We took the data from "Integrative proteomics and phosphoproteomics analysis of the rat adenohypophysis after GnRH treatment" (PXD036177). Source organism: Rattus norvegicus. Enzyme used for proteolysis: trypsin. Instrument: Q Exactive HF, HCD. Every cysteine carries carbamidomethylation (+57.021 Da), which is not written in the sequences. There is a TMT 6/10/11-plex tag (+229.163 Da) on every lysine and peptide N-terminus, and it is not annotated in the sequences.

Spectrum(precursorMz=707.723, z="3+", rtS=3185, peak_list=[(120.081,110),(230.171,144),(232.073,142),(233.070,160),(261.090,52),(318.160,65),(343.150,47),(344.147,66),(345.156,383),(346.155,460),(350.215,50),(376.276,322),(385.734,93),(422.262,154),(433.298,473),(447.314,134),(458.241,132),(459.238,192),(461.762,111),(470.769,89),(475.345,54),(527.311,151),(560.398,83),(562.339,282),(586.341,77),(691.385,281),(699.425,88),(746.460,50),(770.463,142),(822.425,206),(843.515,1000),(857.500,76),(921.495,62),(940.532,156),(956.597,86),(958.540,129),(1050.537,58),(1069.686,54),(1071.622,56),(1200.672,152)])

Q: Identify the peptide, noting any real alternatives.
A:
  LQDLASTIEVMEEGK (confident)

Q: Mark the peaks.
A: [(230.171, "intact tag"), (376.276, "y1+"), (433.298, "y2+"), (562.339, "y3+"), (586.341, "b3+"), (691.385, "y4+"), (699.425, "b4+"), (770.463, "b5+"), (822.425, "y5+"), (857.500, "b6+"), (921.495, "y6+"), (940.532, "b7-H2O+"), (958.540, "b7+"), (1050.537, "y7+"), (1071.622, "b8+"), (1200.672, "b9+")]

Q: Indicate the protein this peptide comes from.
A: Myosin-11 (Fragments) (Myh11, Q63862), residues 735 to 749.

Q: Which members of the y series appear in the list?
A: y1, y2, y3, y4, y5, y6 and y7.

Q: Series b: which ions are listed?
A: b3, b4, b5, b6, b7, b8 and b9.